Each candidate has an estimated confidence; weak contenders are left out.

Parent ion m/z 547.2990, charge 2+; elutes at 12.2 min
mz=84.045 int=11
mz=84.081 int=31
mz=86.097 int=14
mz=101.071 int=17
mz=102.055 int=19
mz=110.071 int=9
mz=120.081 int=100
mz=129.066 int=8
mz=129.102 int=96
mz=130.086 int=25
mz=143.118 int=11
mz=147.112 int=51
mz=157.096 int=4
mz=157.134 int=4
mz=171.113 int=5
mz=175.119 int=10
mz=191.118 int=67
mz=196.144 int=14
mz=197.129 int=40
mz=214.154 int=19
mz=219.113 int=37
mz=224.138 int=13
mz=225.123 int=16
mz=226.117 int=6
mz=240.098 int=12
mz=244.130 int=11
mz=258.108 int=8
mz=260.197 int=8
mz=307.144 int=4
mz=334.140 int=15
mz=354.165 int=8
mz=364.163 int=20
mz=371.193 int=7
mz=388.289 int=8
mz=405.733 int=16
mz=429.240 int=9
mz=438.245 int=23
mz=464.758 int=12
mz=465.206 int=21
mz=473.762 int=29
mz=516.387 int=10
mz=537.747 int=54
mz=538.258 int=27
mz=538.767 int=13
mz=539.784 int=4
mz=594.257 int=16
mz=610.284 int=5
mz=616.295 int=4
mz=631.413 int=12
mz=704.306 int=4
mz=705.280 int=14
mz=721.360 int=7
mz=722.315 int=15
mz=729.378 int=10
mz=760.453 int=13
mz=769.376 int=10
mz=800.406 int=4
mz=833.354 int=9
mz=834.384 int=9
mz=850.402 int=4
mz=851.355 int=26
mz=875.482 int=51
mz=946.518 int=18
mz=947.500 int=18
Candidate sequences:
1) FADEDKKLK (confidence 99%)
Elemental formula: C49H80N12O16
Calculated monoisotopic mass: 1092.5815 Da
Matched intensity: 56%
Backbone bonds with an ion: 8 of 8
From protein: Delta-aminolevulinic acid dehydratase (100120866, A0A7M7G5S9)
Taxon: Nasonia vitripennis
Stretches of unproven order: none
Explained peaks: immonium E-H2O = 84.05, immonium K-NH3 = 84.08, immonium L/I = 86.10, immonium E = 102.06, immonium F = 120.08, y1-H2O = 129.10, y1-NH3 = 130.09, y1 = 147.11, a2 = 191.12, b2 = 219.11, int. DK = 244.13, y2 = 260.20, b3 = 334.14, y3 = 388.29, y7-H2O²⁺ = 429.24, y7²⁺ = 438.25, y8-H2O²⁺ = 464.76, y8²⁺ = 473.76, y4 = 516.39, y5 = 631.41, y6 = 760.45, y7 = 875.48, y8 = 946.52

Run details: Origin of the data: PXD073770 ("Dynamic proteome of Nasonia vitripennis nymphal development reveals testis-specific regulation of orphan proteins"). The analysed material came from Nasonia vitripennis. The enzyme used for digestion was trypsin. For these measurements the instrument was Q Exactive HF.